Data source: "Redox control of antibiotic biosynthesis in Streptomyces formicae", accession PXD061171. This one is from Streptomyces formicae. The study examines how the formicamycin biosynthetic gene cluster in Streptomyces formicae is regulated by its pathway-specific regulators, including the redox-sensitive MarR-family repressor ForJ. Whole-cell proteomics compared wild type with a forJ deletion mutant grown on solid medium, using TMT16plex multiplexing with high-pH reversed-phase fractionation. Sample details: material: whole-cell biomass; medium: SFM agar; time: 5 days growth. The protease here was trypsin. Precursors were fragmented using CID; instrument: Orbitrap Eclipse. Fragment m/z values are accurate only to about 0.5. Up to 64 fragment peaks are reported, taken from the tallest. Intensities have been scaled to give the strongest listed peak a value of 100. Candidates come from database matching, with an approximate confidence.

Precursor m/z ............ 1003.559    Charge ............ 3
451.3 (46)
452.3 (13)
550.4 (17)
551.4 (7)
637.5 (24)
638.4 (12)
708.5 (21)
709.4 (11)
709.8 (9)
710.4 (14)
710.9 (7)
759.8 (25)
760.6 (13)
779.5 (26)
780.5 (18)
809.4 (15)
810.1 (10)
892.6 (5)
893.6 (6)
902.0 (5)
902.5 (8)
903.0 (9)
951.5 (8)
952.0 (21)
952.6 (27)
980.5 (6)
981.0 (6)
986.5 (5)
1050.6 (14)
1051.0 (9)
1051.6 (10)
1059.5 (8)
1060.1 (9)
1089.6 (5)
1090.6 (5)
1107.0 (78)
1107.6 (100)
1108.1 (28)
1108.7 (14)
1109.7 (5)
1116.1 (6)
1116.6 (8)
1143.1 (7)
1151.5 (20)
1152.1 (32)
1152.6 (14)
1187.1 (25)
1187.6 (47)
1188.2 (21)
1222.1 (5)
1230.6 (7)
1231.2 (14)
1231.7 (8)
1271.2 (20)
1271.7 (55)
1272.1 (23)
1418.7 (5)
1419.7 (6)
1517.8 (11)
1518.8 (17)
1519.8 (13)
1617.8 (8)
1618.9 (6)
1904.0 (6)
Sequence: (+304.21)-IEQATEEELAVVEGVGGTIAASVK(+304.21)
Match confidence: 99%
Next best: none
Formula: C119[13C]14H224N28[15N]4O45; Matched intensity: 49%; Cleavages seen: 13 of 23; Residues whose order the peaks leave open: I1-E2, Q3-E7, E8-A10, E13-G14, G16-T18
Ions assigned: 451.3 = y1 | 550.4 = y2 | 637.5 = y3 | 708.5 = y4 | 779.5 = y5 | 892.6 = y6 | 1107.6 = y9 | 1904.0 = y17 | 952.6 = y17^2 | 1231.7 = y22^2 | 1418.7 = b10 | 1517.8 = b11 | 809.4 = b12^2 | 902.5 = b14^2 | 951.5 = b15^2 | 1059.5 = b18^2 | 1151.5 = b20^2 | 1187.1 = b21^2 | 1089.6 = y9-18 | 1107.0 = b19-18^2 | 1271.2 = b23-18^2 or b23-17^2 | 452.3 = y1+i | 551.4 = y2+i | 638.4 = y3+i | 709.4 = y4+i